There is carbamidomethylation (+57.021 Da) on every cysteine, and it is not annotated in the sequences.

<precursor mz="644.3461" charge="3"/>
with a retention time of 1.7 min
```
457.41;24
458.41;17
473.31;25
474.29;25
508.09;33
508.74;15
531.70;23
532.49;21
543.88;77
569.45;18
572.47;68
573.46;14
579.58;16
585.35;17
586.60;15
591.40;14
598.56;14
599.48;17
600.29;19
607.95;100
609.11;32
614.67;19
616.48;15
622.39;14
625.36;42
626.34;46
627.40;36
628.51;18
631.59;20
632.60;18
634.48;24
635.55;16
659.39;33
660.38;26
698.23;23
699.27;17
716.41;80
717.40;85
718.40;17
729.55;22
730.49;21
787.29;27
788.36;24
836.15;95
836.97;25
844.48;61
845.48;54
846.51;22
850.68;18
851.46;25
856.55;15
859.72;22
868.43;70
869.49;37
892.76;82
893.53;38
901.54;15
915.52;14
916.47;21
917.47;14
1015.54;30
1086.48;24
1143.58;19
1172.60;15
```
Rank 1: IVNELEGIFAGAGWNVIK as its M+1 isotope (50%); IVNELEGIFAGAGWN(deam)VIK (35%)
Measured neutral mass: 1930.016 Da (M+1 peak)
Assigned peaks (best match): 473.31 = y4 | 508.09 = b9^2+ | 531.70 = y10^2+ | 543.88 = b10^2+ | 569.45 = b5 | 572.47 = b11^2+ | 607.95 = b12^2+ | 659.39 = y5 | 716.41 = y6 | 836.15 = b16^2+ | 844.48 = y8 | 851.46 = b8-NH3 | 859.72 = y16^2+ | 868.43 = b8 | 869.49 = b8 13C | 892.76 = b17^2+ | 915.52 = y9 | 1015.54 = b9 | 1143.58 = b11

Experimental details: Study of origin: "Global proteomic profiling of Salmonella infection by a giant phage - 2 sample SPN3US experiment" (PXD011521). Proteolysis was carried out with trypsin. The experiment used LTQ Orbitrap Velos as its mass spectrometer. Fragment m/z values are accurate only to about 0.5.